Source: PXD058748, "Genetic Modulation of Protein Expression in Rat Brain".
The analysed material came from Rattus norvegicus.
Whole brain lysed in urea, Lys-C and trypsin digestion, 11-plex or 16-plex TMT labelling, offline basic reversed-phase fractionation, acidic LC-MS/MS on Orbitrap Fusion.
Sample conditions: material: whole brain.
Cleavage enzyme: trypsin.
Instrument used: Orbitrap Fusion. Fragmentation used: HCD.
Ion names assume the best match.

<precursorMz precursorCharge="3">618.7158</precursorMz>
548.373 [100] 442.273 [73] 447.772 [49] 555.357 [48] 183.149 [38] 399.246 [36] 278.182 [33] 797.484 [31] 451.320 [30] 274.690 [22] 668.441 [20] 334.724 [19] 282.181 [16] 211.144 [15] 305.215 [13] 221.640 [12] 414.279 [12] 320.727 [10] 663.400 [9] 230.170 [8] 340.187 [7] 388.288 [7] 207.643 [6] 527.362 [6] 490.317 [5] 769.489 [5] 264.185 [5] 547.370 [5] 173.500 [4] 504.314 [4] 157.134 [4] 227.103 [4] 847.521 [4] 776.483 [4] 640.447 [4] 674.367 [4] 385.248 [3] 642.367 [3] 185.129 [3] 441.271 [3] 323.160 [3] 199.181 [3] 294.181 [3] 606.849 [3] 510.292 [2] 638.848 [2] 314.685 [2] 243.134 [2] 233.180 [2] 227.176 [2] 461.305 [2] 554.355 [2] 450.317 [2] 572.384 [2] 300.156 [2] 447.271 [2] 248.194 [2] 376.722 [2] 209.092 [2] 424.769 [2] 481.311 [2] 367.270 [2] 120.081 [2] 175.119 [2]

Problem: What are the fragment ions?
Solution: 157.13: IA-28 internal; 183.15: PI-28 internal; 185.13: IA internal; 199.18: LL-28 internal; 209.09: EP-18 internal; 211.14: PI internal; 221.64: b1^2; 227.10: EP internal; 227.18: LL internal; 243.13: LE internal; 274.69: y2^2; 278.18: b2^2; 282.18: PIA internal; 300.16: ALD internal; 305.22: cleaved tag; 334.72: b3^2; 340.19: LEP internal; 399.25: b4^2; 414.28: a1; 442.27: b1; 447.77: b5^2; 451.32: y1; 504.31: b6^2; 510.29: PIALD internal; 527.36: a2; 548.37: y2; 555.36: b2; 640.45: a3; 663.40: y3; 668.44: b3; 769.49: a4; 776.48: y4; 797.48: b4; 847.52: y5

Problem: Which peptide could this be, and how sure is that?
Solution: (tmtpro)-HLLEPIALDPK(tmtpro), very high

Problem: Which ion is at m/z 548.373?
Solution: Identity of m/z 548.373: y2 - the last 2 residues (PK), charge 1+.